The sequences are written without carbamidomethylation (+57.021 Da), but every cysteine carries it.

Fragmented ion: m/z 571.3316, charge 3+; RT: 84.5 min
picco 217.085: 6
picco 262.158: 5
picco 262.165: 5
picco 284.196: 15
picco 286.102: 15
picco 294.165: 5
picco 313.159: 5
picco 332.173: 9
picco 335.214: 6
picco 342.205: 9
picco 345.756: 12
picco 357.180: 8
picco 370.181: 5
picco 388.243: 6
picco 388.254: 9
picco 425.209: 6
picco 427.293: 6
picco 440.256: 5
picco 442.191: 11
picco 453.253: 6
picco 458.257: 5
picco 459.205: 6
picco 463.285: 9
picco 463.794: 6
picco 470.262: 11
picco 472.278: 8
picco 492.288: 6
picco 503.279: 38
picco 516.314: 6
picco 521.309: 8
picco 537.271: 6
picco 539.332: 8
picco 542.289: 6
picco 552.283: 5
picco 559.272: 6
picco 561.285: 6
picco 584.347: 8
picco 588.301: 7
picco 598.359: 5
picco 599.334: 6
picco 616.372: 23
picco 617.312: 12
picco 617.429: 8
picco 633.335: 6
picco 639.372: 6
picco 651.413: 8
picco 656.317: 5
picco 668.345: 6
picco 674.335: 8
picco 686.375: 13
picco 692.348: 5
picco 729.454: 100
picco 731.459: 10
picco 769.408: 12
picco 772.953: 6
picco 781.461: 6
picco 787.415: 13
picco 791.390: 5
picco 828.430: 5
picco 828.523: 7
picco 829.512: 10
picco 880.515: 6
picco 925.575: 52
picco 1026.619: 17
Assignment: GLLSESVTPVLLDLQK
How sure: 65%
Next best: GLLSESVTPVLLDIQK, probability 30%
Precursor neutral mass: 1710.973 Da
Fragment ions under the best match: {"729.454": "y6", "925.575": "y8", "503.279": "y4", "616.372": "y5", "1026.619": "y9", "284.196": "b3", "787.415": "b8", "686.375": "b7", "769.408": "b8-H2O", "470.262": "int(LDLQ)", "388.254": "y3", "463.285": "y8++", "828.523": "y7", "599.334": "y5-NH3", "598.359": "y5-H2O"}

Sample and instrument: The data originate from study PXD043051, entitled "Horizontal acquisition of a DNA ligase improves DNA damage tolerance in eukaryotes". Taxonomy: Adineta vaga. Sample conditions: material: whole animal soluble protein extract. Protein digestion was performed with trypsin. Spectra were acquired on timsTOF Pro.